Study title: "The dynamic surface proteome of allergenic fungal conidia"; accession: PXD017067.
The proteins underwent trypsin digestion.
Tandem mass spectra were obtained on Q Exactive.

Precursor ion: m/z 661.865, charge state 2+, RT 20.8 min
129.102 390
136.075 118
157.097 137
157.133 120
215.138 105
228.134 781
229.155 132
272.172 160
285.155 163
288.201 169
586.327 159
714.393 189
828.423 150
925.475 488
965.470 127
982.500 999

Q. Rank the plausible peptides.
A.
- GVAIGPNGASVQPR: 99%

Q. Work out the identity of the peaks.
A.
y2: 272.172
y5: 586.327
y7: 714.393
y8: 828.423
y9: 925.475
y10: 982.500
b2: 157.097
b3: 228.134
y10-NH3: 965.470
a2: 129.102

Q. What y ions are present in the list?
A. y2, y5, y7, y8, y9 and y10.

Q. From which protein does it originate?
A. Nucleolar protein 58 (nop58, Q4WYK9, Aspergillus fumigatus), residues 417 to 430.

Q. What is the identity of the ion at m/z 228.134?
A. That's b3 at m/z 228.134, in other words the first 3 residues (GVA), charge 1+.

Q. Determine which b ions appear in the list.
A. b2 and b3.